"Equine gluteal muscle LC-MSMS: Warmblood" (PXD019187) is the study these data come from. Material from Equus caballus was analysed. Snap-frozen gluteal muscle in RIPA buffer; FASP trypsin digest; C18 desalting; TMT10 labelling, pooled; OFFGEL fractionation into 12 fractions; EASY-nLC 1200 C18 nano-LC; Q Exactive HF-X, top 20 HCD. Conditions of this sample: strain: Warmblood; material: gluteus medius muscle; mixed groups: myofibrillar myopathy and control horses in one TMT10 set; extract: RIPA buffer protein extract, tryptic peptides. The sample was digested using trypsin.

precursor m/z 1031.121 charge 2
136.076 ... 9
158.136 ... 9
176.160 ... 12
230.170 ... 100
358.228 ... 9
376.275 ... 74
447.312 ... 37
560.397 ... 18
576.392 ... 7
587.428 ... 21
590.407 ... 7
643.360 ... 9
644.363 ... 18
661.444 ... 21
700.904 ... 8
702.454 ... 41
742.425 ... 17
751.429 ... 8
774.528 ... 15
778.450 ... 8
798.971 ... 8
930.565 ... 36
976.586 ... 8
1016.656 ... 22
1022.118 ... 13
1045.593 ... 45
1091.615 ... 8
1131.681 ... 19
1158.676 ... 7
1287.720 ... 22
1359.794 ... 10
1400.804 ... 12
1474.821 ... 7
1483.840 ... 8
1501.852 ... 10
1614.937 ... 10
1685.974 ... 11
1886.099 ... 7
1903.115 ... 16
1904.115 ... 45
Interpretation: [TMT6plex]-K[TMT6plex]DIDDLELTLAK[TMT6plex] [confident, 99%]
Formula: C84[13C]12H164N17[15N]3O28
Matched intensity: 80%
Measured neutral mass: 2060.227 Da
Stretches of unproven order: I3-D4
Peaks accounted for:
230.170 → whole tag
376.275 → y1
447.312 → y2
560.397 → y3
587.428 → b1
644.363 → b7 2+
661.444 → y4
700.904 → b8 2+
702.454 → b2
742.425 → b9-H2O 2+
751.429 → b9 2+
774.528 → y5
798.971 → b10-H2O 2+
930.565 → b4
1016.656 → y7
1022.118 → parent-H2O 2+
1045.593 → b5
1131.681 → y8
1158.676 → b6
1287.720 → b7
1359.794 → y10
1400.804 → b8
1474.821 → y11
1483.840 → b9-H2O
1501.852 → b9
1614.937 → b10
1685.974 → b11